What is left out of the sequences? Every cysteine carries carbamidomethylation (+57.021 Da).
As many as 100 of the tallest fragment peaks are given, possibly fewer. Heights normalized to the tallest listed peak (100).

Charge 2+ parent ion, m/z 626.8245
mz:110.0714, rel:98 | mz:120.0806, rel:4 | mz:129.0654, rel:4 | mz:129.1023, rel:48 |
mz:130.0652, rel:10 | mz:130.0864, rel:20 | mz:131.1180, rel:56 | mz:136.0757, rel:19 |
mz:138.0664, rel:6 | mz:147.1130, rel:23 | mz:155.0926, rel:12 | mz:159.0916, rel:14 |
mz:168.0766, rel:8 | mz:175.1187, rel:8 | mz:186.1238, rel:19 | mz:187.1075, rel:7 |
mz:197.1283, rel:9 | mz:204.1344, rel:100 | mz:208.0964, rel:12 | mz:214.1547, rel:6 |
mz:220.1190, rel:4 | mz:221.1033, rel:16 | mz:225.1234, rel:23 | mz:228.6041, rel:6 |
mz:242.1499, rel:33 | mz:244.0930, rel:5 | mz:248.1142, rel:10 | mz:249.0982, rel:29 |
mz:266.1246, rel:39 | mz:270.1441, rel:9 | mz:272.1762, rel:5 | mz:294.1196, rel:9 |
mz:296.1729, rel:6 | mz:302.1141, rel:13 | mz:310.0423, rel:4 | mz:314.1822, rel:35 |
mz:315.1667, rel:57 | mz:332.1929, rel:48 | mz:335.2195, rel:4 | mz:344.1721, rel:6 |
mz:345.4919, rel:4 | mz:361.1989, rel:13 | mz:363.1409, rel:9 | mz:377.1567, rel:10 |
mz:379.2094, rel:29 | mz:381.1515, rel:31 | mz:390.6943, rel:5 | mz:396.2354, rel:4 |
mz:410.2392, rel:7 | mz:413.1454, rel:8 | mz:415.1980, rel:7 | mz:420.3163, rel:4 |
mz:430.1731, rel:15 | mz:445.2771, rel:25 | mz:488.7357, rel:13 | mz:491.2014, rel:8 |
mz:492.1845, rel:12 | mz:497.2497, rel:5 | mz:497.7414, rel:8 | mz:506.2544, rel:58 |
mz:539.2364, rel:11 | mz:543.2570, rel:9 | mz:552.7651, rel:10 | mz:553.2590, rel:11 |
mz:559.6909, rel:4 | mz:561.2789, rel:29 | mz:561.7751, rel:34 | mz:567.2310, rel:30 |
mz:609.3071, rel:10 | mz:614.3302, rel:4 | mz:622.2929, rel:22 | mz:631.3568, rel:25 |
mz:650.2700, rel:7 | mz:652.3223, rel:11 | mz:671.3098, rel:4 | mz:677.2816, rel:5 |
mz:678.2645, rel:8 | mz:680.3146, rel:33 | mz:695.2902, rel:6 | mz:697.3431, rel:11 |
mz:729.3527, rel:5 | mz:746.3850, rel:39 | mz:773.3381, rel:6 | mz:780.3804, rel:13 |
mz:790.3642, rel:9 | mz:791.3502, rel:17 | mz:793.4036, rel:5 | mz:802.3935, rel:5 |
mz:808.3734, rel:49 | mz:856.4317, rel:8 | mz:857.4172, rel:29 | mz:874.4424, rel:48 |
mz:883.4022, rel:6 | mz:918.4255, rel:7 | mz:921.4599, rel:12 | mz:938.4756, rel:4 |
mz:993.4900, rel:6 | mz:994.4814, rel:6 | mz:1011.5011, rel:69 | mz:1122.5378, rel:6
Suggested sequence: IQHQDWLQGK
Probability: 0.99
Molecular formula: C56H85N17O16
Calculated mass: 1251.6360 Da
Precursor error: -1.3 ppm
Intensity explained: 71%
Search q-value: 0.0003
Neutral mass: 1251.634 Da
Identified fragments: Imm-H = 110.0714, y1-H2O = 129.1023, y1-NH3 = 130.0864, y1 = 147.1130, Imm-W = 159.0916, y2-H2O = 186.1238, y2-NH3 = 187.1075, y2 = 204.1344, a2 = 214.1547, b2-NH3 = 225.1234, b2 = 242.1499, QD internal = 244.0930, QH internal = 266.1246, DW internal = 302.1141, y3-H2O = 314.1822, y3-NH3 = 315.1667, y3 = 332.1929, b3-H2O = 361.1989, b3 = 379.2094, HQD internal = 381.1515, DWL internal = 415.1980, QDW internal = 430.1731, y4 = 445.2771, y8-H2O 2+ = 497.2497, y8-NH3 2+ = 497.7414, y8 2+ = 506.2544, QDWL internal = 543.2570, y9-H2O 2+ = 561.2789, y9-NH3 2+ = 561.7751, HQDW internal = 567.2310, y5-NH3 = 614.3302, b5 = 622.2929, y5 = 631.3568, y6-NH3 = 729.3527, y6 = 746.3850, a6 = 780.3804, b6-H2O = 790.3642, b6-NH3 = 791.3502, b6 = 808.3734, y7-H2O = 856.4317, y7-NH3 = 857.4172, y7 = 874.4424, b7 = 921.4599, y8-H2O = 993.4900, y8-NH3 = 994.4814, y8 = 1011.5011, y9-NH3 = 1122.5378

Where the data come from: The proteins had been digested by trypsin. Acquisition was done on Q Exactive.